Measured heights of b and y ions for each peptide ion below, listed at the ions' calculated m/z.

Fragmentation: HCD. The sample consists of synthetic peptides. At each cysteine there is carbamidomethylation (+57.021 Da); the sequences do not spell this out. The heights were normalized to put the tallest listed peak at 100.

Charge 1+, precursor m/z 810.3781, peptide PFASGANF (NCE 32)
245.128 : 100% [b2+]; 280.129 : 28% [y2+]; 316.166 : 88% [b3+]
351.166 : 5% [y3+]; 403.198 : 32% [b4+]; 460.219 : 17% [b5+]
495.220 : 7% [y5+]; 531.256 : 37% [b6+]; 566.257 : 7% [y6+]
645.299 : 19% [b7+]

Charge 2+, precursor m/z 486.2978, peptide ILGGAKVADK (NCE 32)
147.113 : 31% [y1+]; 227.175 : 14% [b2+]; 262.140 : 4% [y2+]
284.197 : 4% [b3+]; 333.177 : 5% [y3+]; 344.703 : 2% [y7++]
373.214 : 14% [y8++]; 413.245 : 19% [b9++]; 429.756 : 37% [y9++]
432.245 : 6% [y4+]; 560.340 : 6% [y5+]; 631.377 : 4% [y6+]
688.399 : 8% [y7+]; 745.420 : 100% [y8+]; 825.483 : 3% [b9+]
858.504 : 31% [y9+]

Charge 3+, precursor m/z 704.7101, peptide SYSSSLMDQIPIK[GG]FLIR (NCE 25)
175.119 : 3% [y1+]; 251.103 : 36% [b2+]; 288.203 : 3% [y2+]
338.135 : 8% [b3+]; 395.750 : 1% [y5++]; 401.287 : 3% [y3+]
425.167 : 2% [b4+]; 500.819 : 60% [y7++]; 512.199 : 1% [b5+]
548.355 : 7% [y4+]; 557.361 : 4% [y8++]; 625.283 : 3% [b6+]
678.904 : 7% [y10++]; 744.424 : 17% [y11++]; 756.323 : 1% [b7+]
790.493 : 6% [y5+]; 800.966 : 13% [y12++]; 844.482 : 15% [y13++]
871.350 : 1% [b8+]; 887.998 : 21% [y14++]; 903.577 : 2% [y6+]
931.514 : 100% [y15++]; 999.409 : 7% [b9+]; 1000.630 : 91% [y7+]
1013.046 : 1% [y16++]; 1112.493 : 6% [b10+]; 1113.714 : 7% [y8+]
1241.773 : 3% [y9+]; 1356.800 : 5% [y10+]; 1487.840 : 1% [y11+]

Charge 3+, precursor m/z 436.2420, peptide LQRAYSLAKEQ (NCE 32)
147.076 : 29% [y1+]; 199.629 : 15% [b3++]; 276.119 : 23% [y2+]
360.195 : 9% [b6++]; 398.251 : 28% [b3+]; 404.214 : 51% [y3+]
469.288 : 33% [b4+]; 475.251 : 100% [y4+]; 533.288 : 15% [y9++]
580.825 : 9% [b10++]; 588.335 : 39% [y5+]; 597.317 : 30% [y10++]
632.352 : 25% [b5+]; 675.367 : 23% [y6+]; 719.383 : 69% [b6+]

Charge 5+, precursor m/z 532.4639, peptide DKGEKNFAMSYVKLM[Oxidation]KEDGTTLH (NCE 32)
156.077 : 100% [y1+]; 244.129 : 5% [b2+]; 269.161 : 7% [y2+]
336.669 : 3% [b6++]; 370.208 : 6% [y3+]; 410.203 : 3% [b7++]
430.193 : 6% [b4+]; 445.722 : 2% [b8++]; 450.725 : 1% [y8++]
471.256 : 4% [y4+]; 517.601 : 2% [y13+++]; 524.242 : 6% [y9++]
546.612 : 5% [y14+++]; 554.758 : 2% [b10++]; 558.288 : 7% [b5+]
580.784 : 8% [y10++]; 590.292 : 10% [y15+++]; 613.971 : 4% [y16+++]
643.305 : 7% [y6+]; 644.832 : 10% [y11++]; 662.994 : 2% [y17+++]
694.366 : 5% [y12++]; 772.347 : 4% [y7+]; 775.898 : 3% [y13++]
819.400 : 13% [b7+]; 884.934 : 3% [y15++]; 900.442 : 4% [y8+]

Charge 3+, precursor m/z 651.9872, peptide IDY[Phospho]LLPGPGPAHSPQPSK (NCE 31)
147.113 : 4% [y1+]; 229.118 : 7% [b2+]; 234.145 : 2% [y2+]
331.198 : 16% [y3+]; 472.148 : 42% [b3+]; 474.749 : 3% [y9++]
503.259 : 2% [y10++]; 551.786 : 20% [y11++]; 556.309 : 5% [y5+]
580.296 : 13% [y12++]; 585.232 : 25% [b4+]; 628.823 : 100% [y13++]
643.341 : 5% [y6+]; 685.365 : 15% [y14++]; 698.316 : 6% [b5+]
741.907 : 3% [y15++]; 780.400 : 3% [y7+]; 852.390 : 2% [b7+]
863.422 : 3% [y16++]; 920.935 : 8% [y17++]; 948.490 : 5% [y9+]
1005.511 : 3% [y10+]; 1102.564 : 3% [y11+]; 1159.585 : 3% [y12+]
1256.638 : 8% [y13+]

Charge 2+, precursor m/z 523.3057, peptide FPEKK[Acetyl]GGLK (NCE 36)
147.113 : 14% [y1+]; 245.128 : 5% [b2+]; 260.197 : 4% [y2+]
317.218 : 4% [y3+]; 336.724 : 2% [y6++]; 374.171 : 2% [b3+]
374.240 : 10% [y4+]; 401.245 : 2% [y7++]; 449.771 : 100% [y8++]
544.345 : 16% [y5+]; 672.440 : 21% [y6+]; 786.414 : 2% [b7+]
801.483 : 32% [y7+]; 898.536 : 19% [y8+]

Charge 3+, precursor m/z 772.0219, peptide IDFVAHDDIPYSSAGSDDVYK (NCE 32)
147.113 : 10% [y1+]; 229.118 : 9% [b2+]; 310.176 : 29% [y2+]
376.187 : 7% [b3+]; 409.245 : 13% [y3+]; 457.206 : 2% [b8++]
471.214 : 2% [y9++]; 524.271 : 15% [y4+]; 546.292 : 2% [b5+]
562.275 : 7% [b10++]; 639.298 : 7% [y5+]; 644.788 : 9% [y12++]
683.351 : 12% [b6+]; 687.322 : 1% [b12++]; 726.330 : 13% [y6+]
783.352 : 69% [y7+]; 798.378 : 14% [b7+]; 854.389 : 33% [y8+]
913.405 : 81% [b8+]; 941.421 : 31% [y9+]; 1026.489 : 100% [b9+]
1028.453 : 56% [y10+]; 1100.987 : 2% [y20++]; 1191.516 : 17% [y11+]
1286.605 : 5% [b11+]; 1288.569 : 10% [y12+]

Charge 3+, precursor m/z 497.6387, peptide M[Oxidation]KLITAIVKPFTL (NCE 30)
132.102 : 61% [y1+]; 233.150 : 21% [y2+]; 276.138 : 22% [b2+]
302.180 : 8% [b5++]; 389.222 : 35% [b3+]; 477.271 : 83% [y4+]
502.306 : 21% [b4+]; 603.353 : 20% [b5+]; 605.366 : 53% [y5+]
629.883 : 9% [b11++]; 674.391 : 100% [b6+]; 704.434 : 72% [y6+]
787.475 : 24% [b7+]; 817.518 : 20% [y7+]; 886.543 : 19% [b8+]
888.555 : 6% [y8+]

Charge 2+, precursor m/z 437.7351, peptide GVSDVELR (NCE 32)
157.097 : 18% [b2+]; 175.119 : 10% [y1+]; 244.129 : 2% [b3+]
288.203 : 24% [y2+]; 417.246 : 15% [y3+]; 516.314 : 40% [y4+]
631.341 : 18% [y5+]; 700.351 : 4% [b7+]; 718.373 : 100% [y6+]

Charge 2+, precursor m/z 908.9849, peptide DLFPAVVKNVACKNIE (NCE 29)
148.060 : 2% [y1+]; 229.118 : 51% [b2+]; 261.145 : 4% [y2+]
375.187 : 4% [y3+]; 376.187 : 22% [b3+]; 473.239 : 6% [b4+]
503.282 : 11% [y4+]; 544.277 : 8% [b5+]; 637.350 : 3% [y11++]
643.345 : 13% [b6+]; 663.313 : 11% [y5+]; 672.869 : 1% [y12++]
721.395 : 100% [y13++]; 721.895 : 46% [b13++]; 734.350 : 9% [y6+]
742.413 : 7% [b7+]; 778.916 : 35% [b14++]; 794.929 : 21% [y14++]
833.419 : 3% [y7+]; 835.458 : 23% [b15++]; 851.471 : 5% [y15++]
947.461 : 7% [y8+]; 984.551 : 3% [b9+]; 1075.556 : 12% [y9+]
1083.620 : 7% [b10+]; 1154.657 : 6% [b11+]; 1174.625 : 14% [y10+]
1273.693 : 4% [y11+]; 1314.688 : 3% [b12+]; 1344.730 : 3% [y12+]
1441.783 : 12% [y13+]; 1442.782 : 6% [b13+]

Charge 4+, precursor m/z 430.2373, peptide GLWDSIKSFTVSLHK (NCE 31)
147.113 : 22% [y1+]; 171.113 : 35% [b2+]; 242.648 : 9% [y4++]
284.172 : 44% [y2+]; 292.182 : 8% [y5++]; 342.706 : 8% [y6++]
397.256 : 16% [y3+]; 416.240 : 3% [y7++]; 459.756 : 7% [y8++]
484.288 : 100% [y4+]; 523.803 : 20% [y9++]; 580.345 : 3% [y10++]
583.356 : 50% [y5+]; 623.861 : 27% [y11++]; 681.375 : 52% [y12++]
684.404 : 39% [y6+]; 831.472 : 13% [y7+]; 918.504 : 39% [y8+]
1046.599 : 12% [y9+]